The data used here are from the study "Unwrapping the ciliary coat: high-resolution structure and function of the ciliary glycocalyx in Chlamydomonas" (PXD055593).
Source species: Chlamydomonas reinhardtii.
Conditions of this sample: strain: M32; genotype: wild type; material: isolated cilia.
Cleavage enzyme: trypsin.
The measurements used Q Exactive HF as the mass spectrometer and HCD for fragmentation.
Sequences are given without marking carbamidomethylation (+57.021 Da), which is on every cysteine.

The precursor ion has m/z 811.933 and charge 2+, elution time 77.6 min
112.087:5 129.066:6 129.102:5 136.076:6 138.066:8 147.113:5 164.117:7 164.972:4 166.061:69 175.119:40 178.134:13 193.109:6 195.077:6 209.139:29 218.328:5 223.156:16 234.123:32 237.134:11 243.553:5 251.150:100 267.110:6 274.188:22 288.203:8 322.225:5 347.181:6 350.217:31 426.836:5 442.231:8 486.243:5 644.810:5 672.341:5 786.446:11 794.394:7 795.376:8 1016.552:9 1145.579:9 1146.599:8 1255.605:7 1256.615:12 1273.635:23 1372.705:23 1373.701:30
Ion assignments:
* 175.119 = y1
* 274.188 = y2
* 786.446 = y7
* 1145.579 = y10
* 1273.635 = y11
* 1372.705 = y12
* 251.150 = b2
* 350.217 = b3
* 1256.615 = y11-NH3
* 223.156 = a2
* 322.225 = a3
* 209.139 = int. HV-CO
* 237.134 = int. HV
* 442.231 = int. EALQ
* 112.087 = imm(R-NH3)
* 1373.701 = y12+i
Top candidate: IHVQETEALQAEVR, almost certain, 99%
Modified residues: none
Elemental formula: C69H115N21O24
Calculated monoisotopic mass: 1621.8424 Da
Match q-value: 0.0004
Protein match: Uncharacterized protein (CHLRE_07g317850v5, A8I6L8)
Residues: 221-234
Residues the ladder does not order: I1-H2, E5-E7, A8-E12